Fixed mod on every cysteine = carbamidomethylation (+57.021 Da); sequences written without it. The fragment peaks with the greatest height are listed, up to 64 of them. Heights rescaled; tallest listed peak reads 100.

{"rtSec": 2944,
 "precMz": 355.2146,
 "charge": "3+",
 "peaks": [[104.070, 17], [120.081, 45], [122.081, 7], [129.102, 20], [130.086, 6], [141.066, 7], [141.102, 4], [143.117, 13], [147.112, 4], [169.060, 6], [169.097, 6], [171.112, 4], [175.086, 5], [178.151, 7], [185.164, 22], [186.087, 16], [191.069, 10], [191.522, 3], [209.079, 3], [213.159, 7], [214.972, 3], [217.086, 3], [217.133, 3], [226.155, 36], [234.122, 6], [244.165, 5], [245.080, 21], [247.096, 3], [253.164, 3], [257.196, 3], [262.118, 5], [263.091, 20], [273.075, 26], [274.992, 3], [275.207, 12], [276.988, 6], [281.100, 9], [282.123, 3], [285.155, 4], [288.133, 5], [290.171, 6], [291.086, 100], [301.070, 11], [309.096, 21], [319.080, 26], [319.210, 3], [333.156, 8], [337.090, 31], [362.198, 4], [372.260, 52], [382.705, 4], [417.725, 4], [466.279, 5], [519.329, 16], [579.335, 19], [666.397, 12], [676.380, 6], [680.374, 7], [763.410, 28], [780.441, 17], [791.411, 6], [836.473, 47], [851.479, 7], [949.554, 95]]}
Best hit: LVANFFPKK, probability 99%
Chemical formula: C53H82N12O11
Calculated mass: 1062.6226 Da
Error: -0.6 ppm
Share of listed intensity explained: 29%
Bonds covered: 7 of 8
Protein's organism: Homo sapiens
Measured neutral mass: 1062.622 Da
Order taken from the database: L1-V2
Peak assignments: y1 = 147.11 | y2 = 275.21 | y3 = 372.26 | y4 = 519.33 | y5 = 666.40 | y6 = 780.44 | y7 = 851.48 | b2 = 213.16 | y1-H2O = 129.10 | y1-NH3 = 130.09 | y2-H2O = 257.20 | y6-NH3 = 763.41 | y7-NH3²⁺ = 417.73 | a2 = 185.16 | internal VAN = 285.16 | internal ANF = 333.16 | Imm-F = 120.08

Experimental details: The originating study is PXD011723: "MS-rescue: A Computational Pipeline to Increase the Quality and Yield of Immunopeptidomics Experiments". organism=Homo sapiens. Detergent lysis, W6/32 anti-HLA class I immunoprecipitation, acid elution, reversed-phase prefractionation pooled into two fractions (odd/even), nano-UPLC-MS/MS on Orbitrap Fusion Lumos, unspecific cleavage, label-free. Sample conditions: strain: Jurkat; material: cells; health: T-cell acute lymphoblastic leukemia; treatment: lysis with Triton X-100; dose: 0.113% (w/v); detergent concentration: high relative to critical micelle concentration; extract: HLA class I immunoprecipitation (W6/32); fraction: pooled odd fractions. The peptides were measured without protease digestion. Acquisition instrument: Orbitrap Fusion Lumos.